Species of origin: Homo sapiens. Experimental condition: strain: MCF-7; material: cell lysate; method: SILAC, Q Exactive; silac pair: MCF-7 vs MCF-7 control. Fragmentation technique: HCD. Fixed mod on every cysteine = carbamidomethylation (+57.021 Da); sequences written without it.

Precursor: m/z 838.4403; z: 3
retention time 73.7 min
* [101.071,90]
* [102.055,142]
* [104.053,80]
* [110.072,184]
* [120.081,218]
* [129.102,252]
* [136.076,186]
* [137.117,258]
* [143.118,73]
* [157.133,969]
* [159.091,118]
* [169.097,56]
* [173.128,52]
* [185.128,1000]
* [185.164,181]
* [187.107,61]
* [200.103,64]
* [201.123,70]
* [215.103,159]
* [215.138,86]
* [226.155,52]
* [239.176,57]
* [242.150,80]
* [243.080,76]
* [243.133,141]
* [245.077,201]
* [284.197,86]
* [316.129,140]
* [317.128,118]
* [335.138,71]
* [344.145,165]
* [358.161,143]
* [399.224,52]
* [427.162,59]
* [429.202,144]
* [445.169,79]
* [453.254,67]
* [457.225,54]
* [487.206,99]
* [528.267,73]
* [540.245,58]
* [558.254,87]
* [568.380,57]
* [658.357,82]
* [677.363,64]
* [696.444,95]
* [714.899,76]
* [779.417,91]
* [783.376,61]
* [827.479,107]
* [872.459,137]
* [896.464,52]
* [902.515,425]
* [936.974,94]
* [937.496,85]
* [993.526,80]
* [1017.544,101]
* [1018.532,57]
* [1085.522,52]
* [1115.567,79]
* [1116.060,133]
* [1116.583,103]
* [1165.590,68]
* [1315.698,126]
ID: ALVDELEWEIAQVDPKKTIQMG (prob. 99%)
Modified residues: none
Intensity explained: 71%
Source protein: Protein canopy homolog 2 (CNPY2, Q9Y2B0)
Residues: 33-54
Order not fixed by the main ion series: A1-L2, A11-V13, P15-K16, K17-I19, Q20-G22
Peak annotations: {"immonium Q": 101.071, "immonium E": 102.055, "immonium M": 104.053, "a2": 157.133, "immonium W": 159.091, "b2": 185.128, "VD-CO internal": 187.107, "AQ internal": 200.103, "VD internal": 215.103, "TI internal": 215.138, "PK internal": 226.155, "IQ internal": 242.150, "EL internal": 243.133, "DE internal": 245.077, "b3": 284.197, "EW internal": 316.129, "y3-H2O": 317.128, "y3": 335.138, "VDE internal": 344.145, "DEL internal": 358.161, "b4": 399.224, "EWE-H2O internal": 427.162, "EWE internal": 445.169, "DELE internal": 487.206, "b5": 528.267, "ELEW internal": 558.254, "PKKTI internal": 568.380, "y12^2": 658.357, "y6": 677.363, "PKKTIQ internal": 696.444, "y13^2": 714.899, "y14^2": 779.417, "y15^2": 872.459, "y8": 902.515, "y16^2": 936.974, "y17^2": 993.526, "y9": 1017.544, "b9": 1085.522, "y19^2": 1115.567, "y19^2 isotope": 1116.060, "y12": 1315.698}